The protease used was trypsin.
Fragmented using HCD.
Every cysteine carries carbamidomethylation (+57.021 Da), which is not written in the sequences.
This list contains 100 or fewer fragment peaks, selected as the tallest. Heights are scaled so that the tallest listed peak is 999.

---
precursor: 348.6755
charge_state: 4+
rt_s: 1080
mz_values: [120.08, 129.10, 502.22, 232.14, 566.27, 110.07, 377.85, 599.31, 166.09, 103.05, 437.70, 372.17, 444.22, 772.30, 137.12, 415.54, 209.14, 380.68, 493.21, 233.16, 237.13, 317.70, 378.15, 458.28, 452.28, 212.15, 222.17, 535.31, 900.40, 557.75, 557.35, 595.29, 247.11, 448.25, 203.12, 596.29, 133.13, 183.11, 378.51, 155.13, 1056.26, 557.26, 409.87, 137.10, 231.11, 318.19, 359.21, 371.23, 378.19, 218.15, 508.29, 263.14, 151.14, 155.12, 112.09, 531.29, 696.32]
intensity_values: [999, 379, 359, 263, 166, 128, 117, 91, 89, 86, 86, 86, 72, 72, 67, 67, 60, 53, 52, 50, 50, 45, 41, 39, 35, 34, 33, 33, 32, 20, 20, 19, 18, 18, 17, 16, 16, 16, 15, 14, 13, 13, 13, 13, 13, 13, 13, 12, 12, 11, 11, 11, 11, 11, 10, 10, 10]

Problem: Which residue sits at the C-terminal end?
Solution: Arginine, R.

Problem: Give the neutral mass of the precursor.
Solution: The value is 1390.673 Da, the product of (m/z − 1.00728) and 4.

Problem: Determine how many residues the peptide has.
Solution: Residues: 11.

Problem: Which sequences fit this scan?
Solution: FLKENCRPDGR
Probability: 0.99

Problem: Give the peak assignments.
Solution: 232.14: y2, 444.22: y4, 380.68: y6^2+, 437.70: y7^2+, 502.22: y8^2+, 566.27: y9^2+, 377.85: y9^3+, 415.54: y10^3+, 493.21: y8-H2O^2+, 557.26: y9-H2O^2+, 557.75: y9-NH3^2+, 233.16: a2, 112.09: imm R-NH3, 120.08: imm F

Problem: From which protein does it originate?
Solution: Exosome complex component RRP43 (EXOSC8, Q96B26), residues 17 to 27.

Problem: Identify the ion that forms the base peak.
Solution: You are looking at imm F at m/z 120.08, which corresponds to the immonium ion of phenylalanine.